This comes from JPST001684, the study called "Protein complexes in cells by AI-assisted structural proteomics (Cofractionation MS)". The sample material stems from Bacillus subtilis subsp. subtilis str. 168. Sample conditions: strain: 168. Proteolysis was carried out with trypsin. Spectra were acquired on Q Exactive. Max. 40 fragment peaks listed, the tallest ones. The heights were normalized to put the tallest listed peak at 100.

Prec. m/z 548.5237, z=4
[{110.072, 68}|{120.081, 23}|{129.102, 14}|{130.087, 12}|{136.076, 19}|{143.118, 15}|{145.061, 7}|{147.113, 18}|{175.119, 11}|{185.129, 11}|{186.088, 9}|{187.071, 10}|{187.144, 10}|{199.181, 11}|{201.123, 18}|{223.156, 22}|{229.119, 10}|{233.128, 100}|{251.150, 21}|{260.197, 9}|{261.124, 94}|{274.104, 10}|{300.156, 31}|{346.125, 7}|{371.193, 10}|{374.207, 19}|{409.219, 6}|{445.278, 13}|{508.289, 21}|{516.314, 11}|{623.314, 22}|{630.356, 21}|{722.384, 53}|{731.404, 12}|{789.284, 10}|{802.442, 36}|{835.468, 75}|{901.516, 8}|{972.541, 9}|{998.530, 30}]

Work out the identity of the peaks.
147.113 y1, 260.197 y2, 445.278 y4, 516.314 y5, 630.356 y6, 731.404 y7, 802.442 y8, 901.516 y9, 972.541 y10, 145.061 b2, 274.104 b3, 129.102 y1-H2O, 130.087 y1-NH3, 789.284 b8-H2O

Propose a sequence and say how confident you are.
{"SGETEDSTIADIAVATNAGQIK": 0.99}

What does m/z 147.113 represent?
Peak at m/z 147.113, assigned y1: the last residue (K), charge 1+.